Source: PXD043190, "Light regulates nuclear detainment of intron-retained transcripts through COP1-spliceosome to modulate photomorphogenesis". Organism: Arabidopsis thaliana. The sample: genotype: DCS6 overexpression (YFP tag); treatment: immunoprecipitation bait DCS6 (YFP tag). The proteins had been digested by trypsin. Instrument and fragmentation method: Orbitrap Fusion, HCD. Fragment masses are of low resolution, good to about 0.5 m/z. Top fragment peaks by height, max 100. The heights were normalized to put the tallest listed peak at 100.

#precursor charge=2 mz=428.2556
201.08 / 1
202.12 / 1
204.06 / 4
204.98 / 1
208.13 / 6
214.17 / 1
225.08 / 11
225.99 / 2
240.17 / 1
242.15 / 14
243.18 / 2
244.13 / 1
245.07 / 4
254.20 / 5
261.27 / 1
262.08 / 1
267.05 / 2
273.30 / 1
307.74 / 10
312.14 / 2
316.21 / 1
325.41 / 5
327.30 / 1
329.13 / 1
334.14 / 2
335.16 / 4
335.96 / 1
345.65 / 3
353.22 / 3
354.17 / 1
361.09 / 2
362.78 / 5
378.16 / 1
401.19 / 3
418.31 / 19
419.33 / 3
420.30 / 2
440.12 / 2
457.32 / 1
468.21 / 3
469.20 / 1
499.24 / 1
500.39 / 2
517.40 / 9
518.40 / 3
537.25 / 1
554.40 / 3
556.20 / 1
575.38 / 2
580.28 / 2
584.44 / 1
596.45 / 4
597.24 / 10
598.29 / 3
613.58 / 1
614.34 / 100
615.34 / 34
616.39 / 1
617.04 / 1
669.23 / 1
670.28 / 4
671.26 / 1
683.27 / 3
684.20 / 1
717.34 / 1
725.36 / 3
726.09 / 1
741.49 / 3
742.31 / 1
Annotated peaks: y3 +VSR at 361.09, y4 +G at 418.31, y5 +V at 517.40, y6 +P at 614.34, y6^2 at 307.74, b2 +LQ at 242.15, y2-NH3 at 245.07, y4-NH3 at 401.19, y6-H2O at 596.45, y6-NH3 at 597.24, y7-NH3 at 725.36, b2-NH3 at 225.08, y5 iso1 at 518.40, y6-NH3 iso1 at 598.29, y6 iso1 at 615.34
Possible identities: {"LQPVGVSR": "confident"}
Modified residues: none; Precursor mass error: -0.9 ppm; Explained intensity: 68%; Bond coverage: 4 of 7; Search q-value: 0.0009; Measured neutral mass: 854.497 Da; Order not fixed by the main ion series: L1-Q2, V6-R8